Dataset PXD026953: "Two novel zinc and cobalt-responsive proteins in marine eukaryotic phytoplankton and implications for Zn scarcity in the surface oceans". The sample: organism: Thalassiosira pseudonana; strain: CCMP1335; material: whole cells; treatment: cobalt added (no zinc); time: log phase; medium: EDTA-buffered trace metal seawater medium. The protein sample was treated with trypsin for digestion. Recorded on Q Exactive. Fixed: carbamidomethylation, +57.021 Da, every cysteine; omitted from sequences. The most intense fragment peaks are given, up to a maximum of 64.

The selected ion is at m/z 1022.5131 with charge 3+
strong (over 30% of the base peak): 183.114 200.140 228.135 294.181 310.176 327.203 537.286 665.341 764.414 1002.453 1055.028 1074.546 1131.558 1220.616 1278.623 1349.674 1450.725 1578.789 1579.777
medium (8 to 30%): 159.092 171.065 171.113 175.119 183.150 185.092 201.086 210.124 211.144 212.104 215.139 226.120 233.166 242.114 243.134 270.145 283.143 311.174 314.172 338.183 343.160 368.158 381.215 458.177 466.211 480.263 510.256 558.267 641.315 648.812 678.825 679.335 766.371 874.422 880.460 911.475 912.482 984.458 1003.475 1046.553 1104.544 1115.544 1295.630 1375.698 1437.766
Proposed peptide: QVVAEEGAM[Oxidation]ALTTGLGATAFGYFVQGWFK 99%
Modifications: oxidation on M9
Calculated mass: 3064.5004 Da
Error: +5.6 ppm
Cleavages seen: 16 of 28
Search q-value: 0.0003
Protein: Phosphate transport protein (PTP1, B8BVT0)
Protein positions: 49-77
Neutral mass: 3064.517 Da
Order not shown by the fragments: Q1-V2, A4-A10, T12-L15, G16-A17, F28-K29
Assignments:
ion	m/z
y2	294.181
y3	480.263
y4	537.286
y5	665.341
y6	764.414
y7	911.475
y8	1074.546
y9	1131.558
y10	1278.623
y11	1349.674
y12	1450.725
y14	1578.789
b2	228.135
b3	327.203
b10	1002.453
b11	1115.544
b2-H2O	210.124
b3-NH3	310.176
b4-NH3	381.215
b5-NH3	510.256
b8-H2O	766.371
b10-H2O	984.458
a2	200.140
VA internal	171.113
AE internal	201.086
LT internal	215.139
immonium W	159.092